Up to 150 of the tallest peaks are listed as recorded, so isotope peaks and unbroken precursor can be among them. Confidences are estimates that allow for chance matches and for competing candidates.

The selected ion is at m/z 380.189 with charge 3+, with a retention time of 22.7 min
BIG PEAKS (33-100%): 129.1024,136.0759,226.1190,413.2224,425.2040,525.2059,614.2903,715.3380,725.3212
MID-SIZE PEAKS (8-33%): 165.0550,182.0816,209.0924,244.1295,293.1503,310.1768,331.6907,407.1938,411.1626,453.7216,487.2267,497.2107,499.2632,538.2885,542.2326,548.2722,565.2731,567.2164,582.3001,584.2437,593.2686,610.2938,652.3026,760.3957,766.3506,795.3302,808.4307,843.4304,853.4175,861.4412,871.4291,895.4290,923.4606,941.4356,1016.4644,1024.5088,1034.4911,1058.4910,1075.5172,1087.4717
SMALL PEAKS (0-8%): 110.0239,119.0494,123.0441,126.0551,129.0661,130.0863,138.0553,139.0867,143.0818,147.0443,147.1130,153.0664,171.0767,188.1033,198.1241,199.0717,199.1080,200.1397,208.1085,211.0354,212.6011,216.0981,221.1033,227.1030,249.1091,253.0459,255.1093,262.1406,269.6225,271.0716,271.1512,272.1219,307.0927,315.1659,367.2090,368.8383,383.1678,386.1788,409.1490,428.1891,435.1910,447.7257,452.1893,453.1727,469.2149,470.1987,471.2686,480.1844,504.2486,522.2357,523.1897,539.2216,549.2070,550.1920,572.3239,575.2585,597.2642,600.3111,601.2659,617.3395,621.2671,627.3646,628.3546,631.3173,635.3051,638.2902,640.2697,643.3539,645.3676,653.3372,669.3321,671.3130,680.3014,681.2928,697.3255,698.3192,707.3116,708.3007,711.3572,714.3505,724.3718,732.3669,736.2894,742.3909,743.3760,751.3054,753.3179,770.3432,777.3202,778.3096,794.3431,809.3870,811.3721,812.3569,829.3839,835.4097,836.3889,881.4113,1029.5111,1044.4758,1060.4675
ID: NTDRNIDKY
Estimated confidence: 0.99
Competing matches: none found
Bonds covered: 8 of 8 | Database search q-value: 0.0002 | From protein: Protein TASOR (TASOR, Q9UK61) | Position in protein: 346-354 | Order taken from the database: none
Annotation: imm(Y) 136.0759, y3 425.2040, y2 310.1768, y1 182.0816, y7 923.4606, internal DRNI 499.2632, y8 1024.5088, y6 808.4307, y4 538.2885, b5-NH3 584.2437, b4 487.2267, y3-H2O 407.1938, y7-NH3²⁺ 453.7216, y2-NH3 293.1503, b7-NH3 812.3569, a2 188.1033, internal DRN 386.1788, b4-NH3 470.1987, y8-NH3²⁺ 504.2486, b6-NH3 697.3255, b4-H2O 469.2149, b5 601.2659, b7 829.3839, b2-NH3 199.0717, b7-H2O 811.3721, b2 216.0981, y5-NH3 635.3051, b6 714.3505

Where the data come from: Material from Homo sapiens was analysed. Sample details: material: primary tumor tissue (colon); clinical group: colorectal adenocarcinoma; extract: HLA class I peptides (W6/32 immunoprecipitation). The peptides were analyzed without enzymatic digestion. Instrument | Orbitrap Ascend.